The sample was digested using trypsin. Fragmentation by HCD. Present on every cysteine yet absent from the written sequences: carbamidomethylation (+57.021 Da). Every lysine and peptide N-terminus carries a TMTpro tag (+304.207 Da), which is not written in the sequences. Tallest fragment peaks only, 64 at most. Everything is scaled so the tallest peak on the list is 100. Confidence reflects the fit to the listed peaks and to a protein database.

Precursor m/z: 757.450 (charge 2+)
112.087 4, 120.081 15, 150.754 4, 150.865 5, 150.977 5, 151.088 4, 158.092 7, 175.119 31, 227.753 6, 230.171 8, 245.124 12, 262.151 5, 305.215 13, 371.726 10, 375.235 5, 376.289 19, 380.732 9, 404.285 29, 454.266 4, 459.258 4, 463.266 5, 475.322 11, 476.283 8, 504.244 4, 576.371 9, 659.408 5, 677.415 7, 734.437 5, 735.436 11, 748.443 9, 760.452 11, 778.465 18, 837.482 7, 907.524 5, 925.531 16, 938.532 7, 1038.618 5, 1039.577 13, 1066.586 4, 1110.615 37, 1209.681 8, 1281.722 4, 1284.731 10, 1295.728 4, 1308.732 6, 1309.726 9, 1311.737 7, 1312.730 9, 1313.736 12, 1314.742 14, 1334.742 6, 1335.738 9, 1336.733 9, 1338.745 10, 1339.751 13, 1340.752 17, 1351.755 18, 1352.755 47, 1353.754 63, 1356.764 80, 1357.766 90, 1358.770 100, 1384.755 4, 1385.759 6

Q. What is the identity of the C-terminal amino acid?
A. Arginine (R).

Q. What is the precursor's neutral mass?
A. First m/z − 1.00728, then × 2: 1512.885 Da.

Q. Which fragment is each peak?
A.
175.119: y1 +R
262.151: y2 +S
375.235: y3 +L
476.283: y4 +T
837.482: y7 +TFI
938.532: y8 +T
1039.577: y9 +T
1110.615: y10 +A
404.285: b1 +V
475.322: b2 +A
576.371: b3 +T
677.415: b4 +T
778.465: b5 +T
925.531: b6 +F
1038.618: b7 +I
158.092: y1-NH3
245.124: y2-NH3
459.258: y4-NH3
659.408: b4-H2O
760.452: b5-H2O
907.524: b6-H2O
376.289: a1
748.443: p-H2O^2+
112.087: R-NH3 immonium
120.081: F immonium
305.215: tag ion

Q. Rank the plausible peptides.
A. VATTTFITLSR (99%)